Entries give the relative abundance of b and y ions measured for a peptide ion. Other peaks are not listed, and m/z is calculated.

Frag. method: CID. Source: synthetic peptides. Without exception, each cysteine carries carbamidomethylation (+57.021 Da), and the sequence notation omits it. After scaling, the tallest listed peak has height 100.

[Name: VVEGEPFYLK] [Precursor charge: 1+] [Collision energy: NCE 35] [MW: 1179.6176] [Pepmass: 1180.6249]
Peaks
* 328.1867/1 [b3]
* 385.2082/1 [b4]
* 423.2602/6 [y3]
* 514.2507/5 [b5]
* 570.3286/2 [y4]
* 611.3035/1 [b6]
* 667.3813/100 [y5]
* 758.3719/5 [b7]
* 796.4240/2 [y6]
* 853.4454/33 [y7]
* 921.4352/16 [b8]
* 982.4880/18 [y8]
* 1034.5193/14 [b9]
* 1081.5564/3 [y9]

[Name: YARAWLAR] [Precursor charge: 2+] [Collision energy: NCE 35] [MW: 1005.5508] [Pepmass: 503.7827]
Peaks
* 175.1190/36 [y1]
* 235.1077/8 [b2]
* 246.1561/7 [y2]
* 273.1634/1 [y4(2+)]
* 324.6663/1 [b5(2+)]
* 359.2401/13 [y3]
* 381.2083/3 [b6(2+)]
* 386.7325/9 [y6(2+)]
* 391.2088/18 [b3]
* 416.7269/2 [b7(2+)]
* 422.2510/7 [y7(2+)]
* 462.2459/6 [b4]
* 545.3195/29 [y4]
* 616.3566/62 [y5]
* 648.3253/14 [b5]
* 761.4093/39 [b6]
* 772.4576/1 [y6]
* 832.4464/100 [b7]

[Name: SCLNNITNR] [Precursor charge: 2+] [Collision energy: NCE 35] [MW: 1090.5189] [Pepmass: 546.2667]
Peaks
* 175.1190/4 [y1]
* 248.0699/36 [b2]
* 252.1505/1 [y4(2+)]
* 289.1619/18 [y2]
* 309.1719/1 [y5(2+)]
* 361.1540/20 [b3]
* 366.1934/1 [y6(2+)]
* 390.2096/100 [y3]
* 422.7354/4 [y7(2+)]
* 475.1969/13 [b4]
* 503.2936/34 [y4]
* 589.2399/10 [b5]
* 617.3365/33 [y5]
* 702.3239/35 [b6]
* 731.3795/74 [y6]
* 803.3716/7 [b7]
* 844.4636/88 [y7]
* 917.4146/4 [b8]
* 1004.4942/1 [y8]

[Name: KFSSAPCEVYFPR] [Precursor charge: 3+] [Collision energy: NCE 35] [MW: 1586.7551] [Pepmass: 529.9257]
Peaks
* 175.1190/1 [y1]
* 182.1050/1 [b3(2+)]
* 210.1237/1 [y3(2+)]
* 225.6210/1 [b4(2+)]
* 261.1396/1 [b5(2+)]
* 272.1717/12 [y2]
* 276.1707/1 [b2]
* 291.6554/12 [y4(2+)]
* 309.6659/1 [b6(2+)]
* 341.1896/12 [y5(2+)]
* 363.2027/1 [b3]
* 389.6812/9 [b7(2+)]
* 405.7109/3 [y6(2+)]
* 419.2401/46 [y3]
* 450.2347/4 [b4]
* 454.2025/17 [b8(2+)]
* 485.7262/6 [y7(2+)]
* 503.7368/57 [b9(2+)]
* 521.2719/34 [b5]
* 534.2526/1 [y8(2+)]
* 569.7711/1 [y9(2+)]
* 582.3035/100 [y4]
* 585.2684/31 [b10(2+)]
* 613.2872/1 [y10(2+)]
* 618.3246/2 [b6]
* 656.8032/1 [y11(2+)]
* 658.8026/7 [b11(2+)]
* 681.3719/21 [y5]
* 707.3290/1 [b12(2+)]
* 730.3373/2 [y12(2+)]
* 778.3552/7 [b7]
* 810.4145/13 [y6]
* 907.3978/15 [b8]
* 970.4451/2 [y7]
* 1006.4662/7 [b9]
* 1067.4979/1 [y8]
* 1169.5295/1 [b10]

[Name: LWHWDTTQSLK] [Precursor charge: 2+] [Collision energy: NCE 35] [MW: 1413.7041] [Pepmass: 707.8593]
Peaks
* 260.1969/1 [y2]
* 300.1707/2 [b2]
* 339.1951/1 [y6(2+)]
* 347.2289/2 [y3]
* 420.1954/1 [b6(2+)]
* 437.2296/15 [b3]
* 475.2875/1 [y4]
* 489.7482/1 [y8(2+)]
* 558.2776/100 [y9(2+)]
* 576.3351/2 [y5]
* 578.2645/1 [b9(2+)]
* 623.3089/4 [b4]
* 634.8066/1 [b10(2+)]
* 651.3173/10 [y10(2+)]
* 677.3828/7 [y6]
* 738.3358/3 [b5]
* 792.4098/14 [y7]
* 839.3835/1 [b6]
* 940.4312/1 [b7]
* 978.4891/31 [y8]
* 1068.4897/1 [b8]
* 1115.5480/10 [y9]
* 1155.5217/1 [b9]
* 1268.6058/2 [b10]
* 1301.6273/1 [y10]

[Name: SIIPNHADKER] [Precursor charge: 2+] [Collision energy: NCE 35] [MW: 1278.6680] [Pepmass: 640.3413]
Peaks
* 201.1234/6 [b2]
* 304.1616/1 [y2]
* 314.2074/3 [b3]
* 331.6847/1 [b6(2+)]
* 378.1934/4 [y6(2+)]
* 411.2602/1 [b4]
* 424.7167/1 [b8(2+)]
* 432.2565/14 [y3]
* 435.2148/4 [y7(2+)]
* 483.7412/100 [y8(2+)]
* 488.7642/1 [b9(2+)]
* 540.2833/27 [y9(2+)]
* 547.2834/2 [y4]
* 553.2855/2 [b10(2+)]
* 618.3206/21 [y5]
* 662.3621/2 [b6]
* 733.3992/1 [b7]
* 755.3795/8 [y6]
* 848.4261/9 [b8]
* 869.4224/3 [y7]
* 966.4752/46 [y8]
* 976.5211/1 [b9]
* 1079.5592/4 [y9]
* 1105.5636/2 [b10]

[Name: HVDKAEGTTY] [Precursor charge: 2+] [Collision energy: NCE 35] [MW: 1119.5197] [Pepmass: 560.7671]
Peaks
* 182.0812/5 [y1]
* 237.1346/48 [b2]
* 276.1505/1 [b5(2+)]
* 283.1288/26 [y2]
* 340.6718/2 [b6(2+)]
* 352.1616/8 [b3]
* 369.1825/5 [b7(2+)]
* 384.1765/2 [y3]
* 385.1900/1 [y7(2+)]
* 419.7063/6 [b8(2+)]
* 441.1980/3 [y4]
* 470.2302/25 [b9(2+)]
* 480.2565/8 [b4]
* 492.2376/2 [y9(2+)]
* 551.2936/1 [b5]
* 570.2406/2 [y5]
* 641.2777/5 [y6]
* 680.3362/30 [b6]
* 737.3577/8 [b7]
* 769.3727/8 [y7]
* 838.4053/30 [b8]
* 884.3996/100 [y8]
* 939.4531/4 [b9]
* 983.4680/28 [y9]

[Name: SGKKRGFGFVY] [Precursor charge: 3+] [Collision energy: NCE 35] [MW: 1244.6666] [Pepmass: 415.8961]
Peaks
* 137.0815/1 [b3(2+)]
* 182.0812/11 [y1]
* 273.1557/1 [b3]
* 281.1496/1 [y2]
* 307.6903/1 [b6(2+)]
* 381.2245/1 [b7(2+)]
* 409.7352/1 [b8(2+)]
* 428.2180/1 [y3]
* 483.2694/4 [b9(2+)]
* 485.2395/1 [y4]
* 487.2664/1 [y8(2+)]
* 532.8036/100 [b10(2+)]
* 551.3138/1 [y9(2+)]
* 579.8246/1 [y10(2+)]
* 632.3079/1 [y5]
* 761.4417/1 [b7]
* 818.4631/1 [b8]
* 965.5316/1 [b9]

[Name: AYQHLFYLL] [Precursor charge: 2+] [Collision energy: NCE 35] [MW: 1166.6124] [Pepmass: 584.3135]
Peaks
* 235.1077/1 [b2]
* 245.1860/14 [y2]
* 307.1583/1 [b5(2+)]
* 363.1663/1 [b3]
* 380.6925/1 [b6(2+)]
* 403.2340/1 [y6(2+)]
* 408.2493/11 [y3]
* 462.2242/13 [b7(2+)]
* 467.2633/1 [y7(2+)]
* 500.2252/2 [b4]
* 518.7662/100 [b8(2+)]
* 548.7949/1 [y8(2+)]
* 555.3177/3 [y4]
* 613.3093/5 [b5]
* 668.4018/1 [y5]
* 760.3777/30 [b6]
* 805.4607/1 [y6]
* 923.4410/40 [b7]
* 933.5193/3 [y7]
* 1036.5250/32 [b8]

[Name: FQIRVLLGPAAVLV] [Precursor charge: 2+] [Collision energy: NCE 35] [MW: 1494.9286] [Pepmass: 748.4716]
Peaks
* 231.1703/2 [y2]
* 276.1343/1 [b2]
* 330.2387/2 [y3]
* 389.2183/1 [b3]
* 401.2758/1 [y4]
* 464.2924/1 [b8(2+)]
* 472.3130/1 [y5]
* 512.8187/1 [b9(2+)]
* 545.3195/3 [b4]
* 548.3373/4 [b10(2+)]
* 554.3661/2 [y11(2+)]
* 569.3657/8 [y6]
* 583.8558/34 [b11(2+)]
* 610.9081/2 [y12(2+)]
* 626.3872/21 [y7]
* 633.3901/100 [b12(2+)]
* 644.3879/4 [b5]
* 674.9374/1 [y13(2+)]
* 689.9321/85 [b13(2+)]
* 739.4713/3 [y8]
* 757.4719/8 [b6]
* 852.5553/3 [y9]
* 870.5560/30 [b7]
* 927.5775/7 [b8]
* 951.6237/1 [y10]
* 1024.6302/1 [b9]
* 1095.6674/4 [b10]
* 1107.7249/1 [y11]
* 1166.7045/9 [b11]
* 1220.8090/1 [y12]
* 1265.7728/12 [b12]
* 1348.8674/1 [y13]
* 1378.8569/1 [b13]

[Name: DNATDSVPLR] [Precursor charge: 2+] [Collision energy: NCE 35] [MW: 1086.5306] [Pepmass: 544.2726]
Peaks
* 175.1190/2 [y1]
* 230.0771/14 [b2]
* 286.1818/1 [y5(2+)]
* 288.2030/1 [y2]
* 301.1143/11 [b3]
* 343.6952/1 [y6(2+)]
* 385.2558/100 [y3]
* 394.2191/1 [y7(2+)]
* 402.1619/11 [b4]
* 429.7376/2 [y8(2+)]
* 484.3242/13 [y4]
* 486.7591/2 [y9(2+)]
* 517.1889/8 [b5]
* 571.3562/17 [y5]
* 604.2209/5 [b6]
* 686.3832/55 [y6]
* 703.2893/31 [b7]
* 787.4308/33 [y7]
* 800.3421/1 [b8]
* 858.4680/17 [y8]
* 913.4261/2 [b9]
* 972.5109/1 [y9]

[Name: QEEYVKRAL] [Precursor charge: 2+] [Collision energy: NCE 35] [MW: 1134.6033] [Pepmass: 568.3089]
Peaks
* 203.1390/1 [y2]
* 244.1712/1 [y4(2+)]
* 258.1085/14 [b2]
* 359.2401/48 [y3]
* 375.2371/25 [y6(2+)]
* 387.1510/14 [b3]
* 389.1925/1 [b6(2+)]
* 439.7584/54 [y7(2+)]
* 467.2431/9 [b7(2+)]
* 487.3351/69 [y4]
* 502.7616/24 [b8(2+)]
* 504.2797/17 [y8(2+)]
* 550.2144/100 [b4]
* 586.4035/42 [y5]
* 649.2828/6 [b5]
* 749.4669/38 [y6]
* 777.3777/1 [b6]
* 878.5094/59 [y7]
* 933.4789/1 [b7]
* 1007.5520/1 [y8]

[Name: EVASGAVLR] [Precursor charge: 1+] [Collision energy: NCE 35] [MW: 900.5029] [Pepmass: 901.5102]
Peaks
* 288.2030/2 [y2]
* 300.1554/1 [b3]
* 387.1874/3 [b4]
* 387.2714/3 [y3]
* 444.2089/2 [b5]
* 458.3085/3 [y4]
* 515.2460/23 [b6]
* 515.3300/23 [y5]
* 602.3621/8 [y6]
* 614.3144/13 [b7]
* 673.3992/9 [y7]
* 727.3985/5 [b8]
* 772.4676/100 [y8]